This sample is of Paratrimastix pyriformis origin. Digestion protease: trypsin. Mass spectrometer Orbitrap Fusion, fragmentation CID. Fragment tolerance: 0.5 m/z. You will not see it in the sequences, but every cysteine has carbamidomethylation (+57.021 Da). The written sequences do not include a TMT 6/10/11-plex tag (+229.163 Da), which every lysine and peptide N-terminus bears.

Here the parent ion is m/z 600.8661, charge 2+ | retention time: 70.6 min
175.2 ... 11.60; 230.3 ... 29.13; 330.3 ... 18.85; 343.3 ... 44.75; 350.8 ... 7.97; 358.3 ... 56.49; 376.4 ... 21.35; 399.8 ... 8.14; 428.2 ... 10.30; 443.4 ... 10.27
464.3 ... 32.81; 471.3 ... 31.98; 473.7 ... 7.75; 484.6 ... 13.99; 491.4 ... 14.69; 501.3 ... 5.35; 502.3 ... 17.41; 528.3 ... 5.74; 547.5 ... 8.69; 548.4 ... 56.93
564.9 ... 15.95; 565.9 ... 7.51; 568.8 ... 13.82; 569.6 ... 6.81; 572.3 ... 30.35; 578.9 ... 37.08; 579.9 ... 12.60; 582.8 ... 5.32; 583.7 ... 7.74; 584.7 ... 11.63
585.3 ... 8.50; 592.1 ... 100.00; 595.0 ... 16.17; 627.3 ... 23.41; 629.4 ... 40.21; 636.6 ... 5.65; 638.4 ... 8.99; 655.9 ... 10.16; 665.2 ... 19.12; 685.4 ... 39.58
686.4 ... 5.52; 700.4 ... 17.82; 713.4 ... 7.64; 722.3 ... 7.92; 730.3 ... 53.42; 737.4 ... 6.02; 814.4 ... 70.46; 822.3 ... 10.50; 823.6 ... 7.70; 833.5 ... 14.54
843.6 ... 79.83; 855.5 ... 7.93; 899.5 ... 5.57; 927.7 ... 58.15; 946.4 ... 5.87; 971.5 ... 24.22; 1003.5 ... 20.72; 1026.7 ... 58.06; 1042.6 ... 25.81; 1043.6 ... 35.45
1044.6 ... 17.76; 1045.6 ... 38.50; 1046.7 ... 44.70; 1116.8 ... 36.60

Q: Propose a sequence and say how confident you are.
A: QLTGANLVR
Match confidence: near certain

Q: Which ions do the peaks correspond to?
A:
| m/z | ion |
|---|---|
| 175.2 | y1 |
| 501.3 | y4 |
| 629.4 | y6 |
| 730.3 | y7 |
| 843.6 | y8 |
| 358.3 | b1 |
| 471.3 | b2 |
| 700.4 | b5 |
| 814.4 | b6 |
| 927.7 | b7 |
| 1026.7 | b8 |
| 713.4 | y7-NH3 |
| 330.3 | a1 |
| 443.4 | a2 |
| 899.5 | a7 |
| 572.3 | y5 or b3 |
| 592.1 | precursor-H2O²⁺ |

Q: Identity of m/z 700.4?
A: You are looking at b5 at m/z 700.4, which corresponds to the first 5 residues (QLTGA), charge 1+.

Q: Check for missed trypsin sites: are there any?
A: Missed sites: 0.

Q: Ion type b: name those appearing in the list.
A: b1, b2, b5, b6, b7 and b8.

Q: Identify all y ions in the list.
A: y1, y4, y6, y7 and y8.